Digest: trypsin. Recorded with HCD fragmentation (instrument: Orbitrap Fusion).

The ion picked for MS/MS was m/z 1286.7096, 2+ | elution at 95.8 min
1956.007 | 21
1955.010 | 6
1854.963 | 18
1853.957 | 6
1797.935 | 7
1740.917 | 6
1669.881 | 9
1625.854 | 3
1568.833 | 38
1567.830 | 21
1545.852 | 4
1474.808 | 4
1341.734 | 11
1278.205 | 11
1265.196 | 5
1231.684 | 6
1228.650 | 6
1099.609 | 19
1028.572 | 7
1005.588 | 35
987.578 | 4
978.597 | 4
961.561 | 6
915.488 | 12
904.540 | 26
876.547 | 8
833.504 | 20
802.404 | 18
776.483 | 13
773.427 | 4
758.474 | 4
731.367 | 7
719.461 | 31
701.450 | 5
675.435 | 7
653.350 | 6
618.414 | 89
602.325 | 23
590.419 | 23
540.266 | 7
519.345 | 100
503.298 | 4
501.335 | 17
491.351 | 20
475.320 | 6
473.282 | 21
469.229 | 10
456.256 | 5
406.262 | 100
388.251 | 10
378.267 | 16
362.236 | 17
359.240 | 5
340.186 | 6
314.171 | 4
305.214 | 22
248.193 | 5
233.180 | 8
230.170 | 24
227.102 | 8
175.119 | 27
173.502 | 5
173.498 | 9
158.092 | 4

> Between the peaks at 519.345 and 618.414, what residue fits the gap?
The spacing of 99.069 matches valine (V), whose residue mass is 99.068.

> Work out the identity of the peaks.
b2 (519.345), b1 (406.262), b3 (618.414), y14 iso1 (1568.833), b8 (1005.588), b4 (719.461), y1 (175.119), b7 (904.540), y5 (602.325), a3 (590.419), tag ion (305.214), y4 (473.282), y14 (1567.830), a2 (491.351), b6 (833.504), y10 (1099.609), y7 (802.404), b2-H2O (501.335), a1 (378.267), b5 (776.483), y8 (915.488), p-NH3^2 (1278.205), y12 (1341.734), int. PELE (469.229), a7 (876.547), int. PE (227.102), int. PELEA (540.266), y6 (731.367), y9 (1028.572), b10 (1231.684), y11 (1228.650), y19 (1955.010), int. PEL (340.186), int. PELEAL (653.350), y18 (1853.957), y4-NH3 (456.256), y3 (359.240), b4-H2O (701.450), int. LEA (314.171), b8-H2O (987.578), b5-H2O (758.474), y1-NH3 (158.092)

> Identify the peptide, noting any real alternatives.
#1 [TMTpro]-TLVTGGATPELEALIAEENALR - secure, 99%